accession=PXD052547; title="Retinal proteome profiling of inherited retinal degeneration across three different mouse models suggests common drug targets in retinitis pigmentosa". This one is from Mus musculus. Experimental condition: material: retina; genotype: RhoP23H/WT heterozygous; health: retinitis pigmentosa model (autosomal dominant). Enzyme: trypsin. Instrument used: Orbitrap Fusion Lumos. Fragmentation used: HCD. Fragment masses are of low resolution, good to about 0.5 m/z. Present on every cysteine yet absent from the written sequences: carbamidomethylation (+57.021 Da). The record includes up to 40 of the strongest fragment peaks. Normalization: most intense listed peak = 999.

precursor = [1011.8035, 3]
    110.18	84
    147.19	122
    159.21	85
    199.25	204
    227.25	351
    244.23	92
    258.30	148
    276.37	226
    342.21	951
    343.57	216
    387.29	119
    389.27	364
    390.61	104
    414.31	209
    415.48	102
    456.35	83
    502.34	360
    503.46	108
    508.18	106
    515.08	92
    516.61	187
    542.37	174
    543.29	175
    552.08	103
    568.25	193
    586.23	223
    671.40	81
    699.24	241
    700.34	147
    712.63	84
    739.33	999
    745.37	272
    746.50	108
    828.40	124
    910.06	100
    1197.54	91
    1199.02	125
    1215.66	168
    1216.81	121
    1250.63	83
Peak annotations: 147.19 (y1 +K), 276.37 (y2 +E), 389.27 (y3 +L), 502.34 (y4 +L), 745.37 (y6 +GW), 1250.63 (y10), 739.33 (y12++ +PE), 414.31 (b3 +YLH), 586.23 (b5 +TA), 699.24 (b6 +L), 828.40 (b7 +E), 508.18 (b9++ +SV), 1215.66 (b11 +SN), 568.25 (b5-H2O), 1197.54 (b11-H2O), 712.63 (b13-H2O++), 258.30 (b4++ or y2-H2O), 671.40 (y5-NH3 or a6), 110.18 (Imm-H), 159.21 (Imm-W), 503.46 (y4 iso1), 746.50 (y6 iso1), 1216.81 (b11 iso1)
Shortlist:
#1 YLHTALESVSNPEDPECESEGWLLEK as its M+1 isotope	probable
Calculated mass: 3031.3757 Da | Protein's organism: Mus musculus | Precursor neutral mass: 3032.389 Da (M+1 peak)